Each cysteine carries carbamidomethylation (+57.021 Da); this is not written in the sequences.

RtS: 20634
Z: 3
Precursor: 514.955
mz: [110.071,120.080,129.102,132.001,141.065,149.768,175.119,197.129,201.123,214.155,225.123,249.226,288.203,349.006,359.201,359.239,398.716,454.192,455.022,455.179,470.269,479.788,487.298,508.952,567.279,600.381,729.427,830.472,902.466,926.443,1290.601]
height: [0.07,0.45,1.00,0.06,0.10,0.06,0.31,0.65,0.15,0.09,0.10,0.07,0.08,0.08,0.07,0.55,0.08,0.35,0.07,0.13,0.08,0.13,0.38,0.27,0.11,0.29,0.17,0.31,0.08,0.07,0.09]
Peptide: QLDDLKTELQALR
How sure: 99%
Lower-ranked matches: none
Molecular formula: C66H115N19O23; Calculated monoisotopic mass: 1541.8413 Da; Matched intensity: 54%; Bond coverage: 8 of 12; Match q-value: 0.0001; From protein: Large ribosomal subunit protein uL29 (TRIADDRAFT_35487, B3RP19); Precursor neutral mass: 1541.843 Da
Fragment assignments: 175.119 y1; 214.155 a2; 225.123 b2-NH3; 288.203 y2; 359.239 y3; 398.716 b7-H2O 2+; 454.192 b4-H2O; 455.179 b4-NH3; 470.269 y4-NH3; 479.788 y8 2+; 487.298 y4; 508.952 parent-H2O 3+; 567.279 b5-H2O; 600.381 y5; 729.427 y6; 830.472 y7; 926.443 b8-NH3

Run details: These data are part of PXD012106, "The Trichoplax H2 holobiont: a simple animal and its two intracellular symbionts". Species: Trichoplax sp. H2. Conditions of this sample: material: whole animals. The peptides come from proteins digested with trypsin. Fragmentation by HCD; spectra measured on Q Exactive.